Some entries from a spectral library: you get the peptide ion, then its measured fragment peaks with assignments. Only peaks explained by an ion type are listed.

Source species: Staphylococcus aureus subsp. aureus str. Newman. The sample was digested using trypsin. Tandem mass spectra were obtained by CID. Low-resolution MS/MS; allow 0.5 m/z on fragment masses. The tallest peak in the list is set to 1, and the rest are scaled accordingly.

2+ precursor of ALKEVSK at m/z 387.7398
-----
{129.06, 0.11} (y1-H2O),
{147.07, 0.06} (y1),
{157.11, 0.24} (a2),
{185.07, 0.13} (b2),
{216.11, 0.03} (y2-H2O),
{234.11, 0.07} (y2),
{295.72, 0.28} (y5^2+),
{313.29, 0.03} (b3),
{333.24, 0.12} (y3),
{352.25, 0.31} (y6^2+),
{378.82, 0.35} (p-H2O^2+),
{424.31, 0.03} (b4-H2O),
{442.32, 0.09} (b4),
{444.26, 0.07} (y4-H2O),
{462.25, 0.30} (y4),
{541.37, 0.10} (b5),
{572.38, 0.12} (y5-H2O),
{590.40, 1.00} (y5),
{591.39, 0.03} (y5 13C),
{610.37, 0.04} (b6-H2O),
{628.37, 0.11} (b6),
{703.47, 0.03} (y6)
-----
Chance of being right: 99%

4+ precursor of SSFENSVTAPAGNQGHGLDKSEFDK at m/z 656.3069
-----
{409.17, 0.03} (y3),
{567.52, 0.92} (y16^3+),
{591.22, 0.21} (y17^3+),
{624.92, 0.19} (y18^3+),
{762.06, 0.12} (y22-H2O^3+ or y22-NH3^3+),
{766.61, 0.09} (y14^2+),
{767.93, 0.09} (y22^3+),
{817.02, 0.32} (y23^3+),
{850.72, 1.00} (y16^2+),
{886.23, 0.10} (y17^2+),
{936.73, 0.34} (y18^2+)
-----
Chance of being right: 99%